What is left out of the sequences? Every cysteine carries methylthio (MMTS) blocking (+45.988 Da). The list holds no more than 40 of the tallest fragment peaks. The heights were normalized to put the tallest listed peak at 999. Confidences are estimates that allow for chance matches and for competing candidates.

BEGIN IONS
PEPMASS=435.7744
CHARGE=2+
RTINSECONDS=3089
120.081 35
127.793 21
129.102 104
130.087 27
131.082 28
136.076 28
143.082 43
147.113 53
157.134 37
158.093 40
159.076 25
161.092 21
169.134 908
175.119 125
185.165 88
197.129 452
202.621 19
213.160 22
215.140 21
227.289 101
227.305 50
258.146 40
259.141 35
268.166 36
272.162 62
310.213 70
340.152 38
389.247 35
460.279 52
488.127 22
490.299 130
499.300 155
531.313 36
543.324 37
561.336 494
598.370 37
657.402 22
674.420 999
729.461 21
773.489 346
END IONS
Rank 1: PVIATLTR, probability 90%
PTMs: none | Formula: C39H71N11O11 | Calculated mass: 869.5335 Da | Error: +0.9 ppm | Share of listed intensity explained: 77% | Backbone bonds with an ion: 6 of 7 | Observed mass: 869.534 Da | Order taken from the database: L6-T7
Peak assignments:
  674.420 y6+
  169.134 a2+
  561.336 y5+
  197.129 b2+
  773.489 y7+
  490.299 y4+
  175.119 y1+
  185.165 internal VI-CO
  310.213 b3+
  158.093 y1-NH3+
  543.324 y5-H2O+
  259.141 y2-NH3+
  389.247 y3+
  213.160 internal VI
  215.140 internal TL

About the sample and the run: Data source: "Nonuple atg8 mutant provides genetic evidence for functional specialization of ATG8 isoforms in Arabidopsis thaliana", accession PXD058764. The sample is from Arabidopsis thaliana. The sample: strain: Col-0; material: seedlings, 7-day-old; extract: streptavidin pull-down of biotinylated proteins, on-bead trypsin digest. Enzyme used for proteolysis: trypsin. Acquisition details: instrument Orbitrap Exploris 480, fragmentation HCD.